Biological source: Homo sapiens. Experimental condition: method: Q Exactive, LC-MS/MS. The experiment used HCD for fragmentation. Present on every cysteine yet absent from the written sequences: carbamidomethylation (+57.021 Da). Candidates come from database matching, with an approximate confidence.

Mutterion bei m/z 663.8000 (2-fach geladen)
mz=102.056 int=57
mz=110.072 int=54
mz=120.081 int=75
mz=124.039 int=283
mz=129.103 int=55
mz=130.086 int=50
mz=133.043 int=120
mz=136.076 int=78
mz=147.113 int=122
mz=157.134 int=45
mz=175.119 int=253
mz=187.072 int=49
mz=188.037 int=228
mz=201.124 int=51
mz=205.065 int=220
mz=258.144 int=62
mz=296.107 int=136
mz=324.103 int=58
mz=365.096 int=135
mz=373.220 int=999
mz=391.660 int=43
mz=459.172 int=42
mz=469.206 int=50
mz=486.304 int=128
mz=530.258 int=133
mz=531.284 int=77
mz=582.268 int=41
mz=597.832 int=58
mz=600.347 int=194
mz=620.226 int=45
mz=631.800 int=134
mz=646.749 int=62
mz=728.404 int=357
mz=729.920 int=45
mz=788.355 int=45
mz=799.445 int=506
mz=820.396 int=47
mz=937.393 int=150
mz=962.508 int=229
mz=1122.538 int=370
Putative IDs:
#1 GM(+15.99)CYAQNIPTR 99%
Modified residues: oxidation on M2 | Chemical formula: C54H87N17O18S2 | Calculated monoisotopic mass: 1325.5856 Da | Mass error: -0.1 ppm | Intensity explained: 67% | Bonds covered: 8 of 10 | Taxon: Homo sapiens
Peaks accounted for:
175.119 → y1
373.220 → y3
486.304 → y4
600.347 → y5
728.404 → y6
799.445 → y7
962.508 → y8
1122.538 → y9
205.065 → b2
365.096 → b3
631.800 → parent-CH4SO^2
296.107 → internal CY-CO
324.103 → internal CY
133.043 → imm(C(cam))
136.076 → imm(Y)